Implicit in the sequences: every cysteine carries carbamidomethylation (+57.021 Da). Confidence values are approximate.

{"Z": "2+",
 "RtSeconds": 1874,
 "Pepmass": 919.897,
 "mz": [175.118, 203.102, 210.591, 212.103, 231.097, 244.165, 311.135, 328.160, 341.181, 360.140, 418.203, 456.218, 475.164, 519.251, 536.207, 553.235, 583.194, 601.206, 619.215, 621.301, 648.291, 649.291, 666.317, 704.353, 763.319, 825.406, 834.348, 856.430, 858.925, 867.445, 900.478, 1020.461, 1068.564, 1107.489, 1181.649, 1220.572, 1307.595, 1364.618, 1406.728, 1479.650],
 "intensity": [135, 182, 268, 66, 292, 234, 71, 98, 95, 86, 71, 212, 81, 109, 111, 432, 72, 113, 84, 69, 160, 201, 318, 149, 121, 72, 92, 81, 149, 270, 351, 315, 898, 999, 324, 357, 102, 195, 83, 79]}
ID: TEEDGSISVSADETGADR
Assignment confidence: 99%
Modified residues: none
Bonds covered: 13 of 17
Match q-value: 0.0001
Neutral mass: 1837.779 Da
Residues whose order the peaks leave open: T1-E2, V9-S10, G15-D17
Ion assignments: y1 at 175.118; a2 at 203.102; b2 at 231.097; b3 at 360.140; y4 at 418.203; b4 at 475.164; y5 at 519.251; b6-18 at 601.206; b6 at 619.215; y6 at 648.291; y7 at 763.319; y8 at 834.348; y10 at 1020.461; y11 at 1107.489; y12 at 1220.572; y13 at 1307.595; y14 at 1364.618; y15 at 1479.650

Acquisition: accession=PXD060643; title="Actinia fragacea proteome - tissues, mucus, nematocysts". The specimen is from Actinia fragacea. Proteins were cut into peptides with trypsin. Spectra from Q Exactive HF.